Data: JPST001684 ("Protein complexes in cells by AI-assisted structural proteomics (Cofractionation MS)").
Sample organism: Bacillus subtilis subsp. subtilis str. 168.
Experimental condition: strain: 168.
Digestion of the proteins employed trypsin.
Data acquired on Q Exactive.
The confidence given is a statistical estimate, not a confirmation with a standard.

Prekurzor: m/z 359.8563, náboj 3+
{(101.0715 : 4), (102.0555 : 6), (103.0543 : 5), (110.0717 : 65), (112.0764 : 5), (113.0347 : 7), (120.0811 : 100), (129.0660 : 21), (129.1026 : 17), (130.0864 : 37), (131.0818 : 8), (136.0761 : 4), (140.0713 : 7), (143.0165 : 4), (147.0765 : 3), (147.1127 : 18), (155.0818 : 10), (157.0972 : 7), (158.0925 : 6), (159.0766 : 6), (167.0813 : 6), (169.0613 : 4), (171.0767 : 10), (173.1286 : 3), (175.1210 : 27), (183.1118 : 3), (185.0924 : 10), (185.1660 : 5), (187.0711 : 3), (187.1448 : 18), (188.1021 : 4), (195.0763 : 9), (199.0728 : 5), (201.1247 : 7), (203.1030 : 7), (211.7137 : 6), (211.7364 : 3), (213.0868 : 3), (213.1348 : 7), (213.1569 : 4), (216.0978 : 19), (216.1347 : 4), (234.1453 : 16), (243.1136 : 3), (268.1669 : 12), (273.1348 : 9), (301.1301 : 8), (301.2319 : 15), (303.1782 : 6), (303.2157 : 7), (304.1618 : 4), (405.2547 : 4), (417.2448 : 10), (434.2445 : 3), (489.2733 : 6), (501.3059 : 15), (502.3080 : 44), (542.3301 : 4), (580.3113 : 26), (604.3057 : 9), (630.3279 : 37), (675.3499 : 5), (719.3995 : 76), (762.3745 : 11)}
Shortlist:
- TTLSADADRK (0.90)
PTMs: none
Calculated mass: 1076.5462 Da
Mass error: +0.8 ppm
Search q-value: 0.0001
Source protein: Phosphoenolpyruvate carboxykinase (ATP) (pckA, P54418)
Location: 240-249
Species: Bacillus subtilis
Identified fragments:
- 147.1127: y1+
- 303.2157: y2+
- 489.2733: y4+
- 604.3057: y5+
- 675.3499: y6+
- 762.3745: y7+
- 203.1030: b2+
- 129.1026: y1-H2O+
- 130.0864: y1-NH3+
- 185.0924: b2-H2O+